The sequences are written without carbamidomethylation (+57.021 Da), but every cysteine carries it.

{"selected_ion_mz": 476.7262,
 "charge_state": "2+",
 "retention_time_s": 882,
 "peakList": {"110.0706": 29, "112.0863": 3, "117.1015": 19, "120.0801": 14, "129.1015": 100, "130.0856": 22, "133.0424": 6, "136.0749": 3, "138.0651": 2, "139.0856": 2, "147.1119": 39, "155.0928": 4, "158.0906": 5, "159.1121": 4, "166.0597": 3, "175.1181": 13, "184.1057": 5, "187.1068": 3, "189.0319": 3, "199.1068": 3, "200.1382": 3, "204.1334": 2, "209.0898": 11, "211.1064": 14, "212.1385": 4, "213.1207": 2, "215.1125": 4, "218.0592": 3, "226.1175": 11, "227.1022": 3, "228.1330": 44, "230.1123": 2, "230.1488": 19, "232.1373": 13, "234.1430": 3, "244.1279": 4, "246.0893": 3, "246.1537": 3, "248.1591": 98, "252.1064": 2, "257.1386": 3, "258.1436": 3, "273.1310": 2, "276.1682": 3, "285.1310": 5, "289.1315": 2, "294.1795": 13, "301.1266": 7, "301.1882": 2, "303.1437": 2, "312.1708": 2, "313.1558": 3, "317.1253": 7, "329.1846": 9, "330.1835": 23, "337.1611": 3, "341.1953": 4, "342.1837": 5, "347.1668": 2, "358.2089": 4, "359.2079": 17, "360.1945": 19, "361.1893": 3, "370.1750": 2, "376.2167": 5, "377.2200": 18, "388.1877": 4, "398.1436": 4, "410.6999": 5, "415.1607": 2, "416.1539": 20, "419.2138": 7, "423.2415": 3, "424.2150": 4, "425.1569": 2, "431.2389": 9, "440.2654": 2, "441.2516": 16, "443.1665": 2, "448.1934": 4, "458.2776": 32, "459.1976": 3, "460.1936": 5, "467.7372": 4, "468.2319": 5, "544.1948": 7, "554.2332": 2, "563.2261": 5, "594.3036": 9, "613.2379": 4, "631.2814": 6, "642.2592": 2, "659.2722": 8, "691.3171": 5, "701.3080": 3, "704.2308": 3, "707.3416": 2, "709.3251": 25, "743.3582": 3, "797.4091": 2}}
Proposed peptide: DKDYHFK (prob. 0.99)
Elemental formula: C44H61N11O13; Monoisotopic mass: 951.4450 Da; Error: -7.5 ppm; Intensity explained: 37%; Backbone bonds with an ion: 6 of 6; Protein: Nucleophosmin (NPM1, P06748); Position in protein: 26-32; Taxon: Homo sapiens; Neutral mass: 951.438 Da; Order not fixed by the main ion series: none
Explained peaks: 110.0706 = imm(H) | 120.0801 = imm(F) | 129.1015 = y1-H2O | 130.0856 = y1-NH3 | 136.0749 = imm(Y) | 147.1119 = y1 | 226.1175 = b2-H2O | 227.1022 = b2-NH3 | 244.1279 = b2 | 276.1682 = y2-H2O | 294.1795 = y2 | 410.6999 = y6-NH3++ | 416.1539 = internal-DYH | 419.2138 = y6++ | 431.2389 = y3 | 448.1934 = internal-YHF | 594.3036 = y4 | 631.2814 = a5 | 659.2722 = b5 | 691.3171 = y5-H2O | 709.3251 = y5

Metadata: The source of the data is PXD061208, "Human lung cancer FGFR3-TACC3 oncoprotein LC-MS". The sample analysed here came from Homo sapiens. Sample conditions: strain: A549; material: cell lysate immunoprecipitate; genotype: FGFR3 overexpression; extract: anti-FLAG immunoprecipitation. The digesting enzyme was trypsin. The instrument was Orbitrap Exploris 480, and the fragmentation method was HCD.